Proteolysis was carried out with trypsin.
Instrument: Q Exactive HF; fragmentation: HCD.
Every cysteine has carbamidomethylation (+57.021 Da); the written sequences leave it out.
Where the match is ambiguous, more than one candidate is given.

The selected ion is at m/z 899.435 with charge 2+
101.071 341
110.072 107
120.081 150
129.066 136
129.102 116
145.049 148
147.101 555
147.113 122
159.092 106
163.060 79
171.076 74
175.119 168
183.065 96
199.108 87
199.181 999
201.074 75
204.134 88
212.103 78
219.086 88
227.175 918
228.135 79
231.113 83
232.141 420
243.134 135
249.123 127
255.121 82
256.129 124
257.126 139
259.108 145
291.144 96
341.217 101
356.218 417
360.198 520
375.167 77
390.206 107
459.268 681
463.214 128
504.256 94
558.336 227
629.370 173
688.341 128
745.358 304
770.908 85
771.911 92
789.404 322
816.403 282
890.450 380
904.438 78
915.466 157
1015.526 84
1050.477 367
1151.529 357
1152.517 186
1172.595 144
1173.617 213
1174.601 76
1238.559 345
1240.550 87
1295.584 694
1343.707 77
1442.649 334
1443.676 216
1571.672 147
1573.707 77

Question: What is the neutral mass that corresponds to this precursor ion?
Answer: 1796.855 Da, calculated as (m/z − 1.00728) × 2.

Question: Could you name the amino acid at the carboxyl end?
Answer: Arginine, R.

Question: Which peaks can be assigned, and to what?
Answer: 175.119 y1; 232.141 y2; 360.198 y3; 459.268 y4; 558.336 y5; 629.370 y6; 789.404 y7; 890.450 y8; 1050.477 y9; 1151.529 y10; 1238.559 y11; 1295.584 y12; 1442.649 y13; 227.175 b2; 356.218 b3; 199.181 a2; 228.135 internal VQ; 243.134 internal LE; 101.071 Q immonium; 120.081 F immonium

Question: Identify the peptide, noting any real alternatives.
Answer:
1. LLEFGSTCTCAVVQGR | 99%
Likely co-fragmented peptide: AGQPTGLGTVVAGPSGGWGK [z=2] - 129.066 b2; 147.113 y1; 204.134 y2; 257.126 b3; 504.256 y5; 688.341 y7; 745.358 y8; 816.403 y9; 915.466 y10